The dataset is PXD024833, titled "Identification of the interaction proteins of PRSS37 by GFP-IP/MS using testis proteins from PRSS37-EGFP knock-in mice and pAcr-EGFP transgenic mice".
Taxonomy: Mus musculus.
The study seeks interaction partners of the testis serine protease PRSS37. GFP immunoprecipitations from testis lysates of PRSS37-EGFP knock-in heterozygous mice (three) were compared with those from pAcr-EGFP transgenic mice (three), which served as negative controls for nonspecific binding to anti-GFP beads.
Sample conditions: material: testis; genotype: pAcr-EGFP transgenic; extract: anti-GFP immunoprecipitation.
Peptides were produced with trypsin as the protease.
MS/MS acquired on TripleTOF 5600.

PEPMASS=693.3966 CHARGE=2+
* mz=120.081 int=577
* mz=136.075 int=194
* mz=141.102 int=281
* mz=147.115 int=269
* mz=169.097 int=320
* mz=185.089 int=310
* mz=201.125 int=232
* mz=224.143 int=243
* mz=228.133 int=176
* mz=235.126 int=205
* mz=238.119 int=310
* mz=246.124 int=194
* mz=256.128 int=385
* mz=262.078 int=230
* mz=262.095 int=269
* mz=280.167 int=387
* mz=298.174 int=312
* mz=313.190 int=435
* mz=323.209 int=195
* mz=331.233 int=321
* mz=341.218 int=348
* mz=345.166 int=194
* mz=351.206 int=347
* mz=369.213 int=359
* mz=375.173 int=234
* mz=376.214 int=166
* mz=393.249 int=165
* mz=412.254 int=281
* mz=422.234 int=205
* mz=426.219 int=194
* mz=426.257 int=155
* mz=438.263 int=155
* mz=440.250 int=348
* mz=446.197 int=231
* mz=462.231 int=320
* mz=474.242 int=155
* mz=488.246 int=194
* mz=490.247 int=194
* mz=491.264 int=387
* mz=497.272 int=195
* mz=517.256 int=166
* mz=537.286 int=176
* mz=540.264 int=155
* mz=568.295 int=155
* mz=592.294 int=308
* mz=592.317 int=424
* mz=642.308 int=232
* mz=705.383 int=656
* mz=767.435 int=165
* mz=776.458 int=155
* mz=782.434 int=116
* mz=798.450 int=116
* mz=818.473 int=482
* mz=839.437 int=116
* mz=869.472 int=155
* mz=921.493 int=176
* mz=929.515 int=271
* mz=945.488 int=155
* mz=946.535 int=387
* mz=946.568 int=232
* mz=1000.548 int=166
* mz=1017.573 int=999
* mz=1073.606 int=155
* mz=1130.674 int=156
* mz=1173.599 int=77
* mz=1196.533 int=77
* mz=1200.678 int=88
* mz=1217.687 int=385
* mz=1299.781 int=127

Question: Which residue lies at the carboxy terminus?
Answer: Residue: lysine (K).

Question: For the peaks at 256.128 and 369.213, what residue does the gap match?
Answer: The peaks are 113.085 apart, matching leucine or isoleucine (L/I) with residue mass 113.084.

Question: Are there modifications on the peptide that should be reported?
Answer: Affirmative: carbamidomethylation on C10.

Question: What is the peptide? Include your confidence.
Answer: APSLAQLITC(cam)LAK
Reliability: 99%
Other possibilities: -

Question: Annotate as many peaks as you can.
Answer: 1017.573: y9, 818.473: y7, 592.317: y5, 280.167: int(PSL-H2O), 491.264: y4, 946.535: y8, 256.128: b3, 1217.687: y11, 369.213: b4, 341.218: a4, 440.250: b5, 351.206: b4-H2O, 331.233: y3, 169.097: b2, 298.174: int(PSL), 238.119: b3-H2O, 141.102: a2, 412.254: a5, 929.515: y8-NH3, 147.115: y1, 201.125: y2-NH3, 422.234: b5-H2O, 497.272: int(PSLAQ), 228.133: a3, 1000.548: y9-NH3, 474.242: y4-NH3, 776.458: b8-H2O, 1200.678: y11-NH3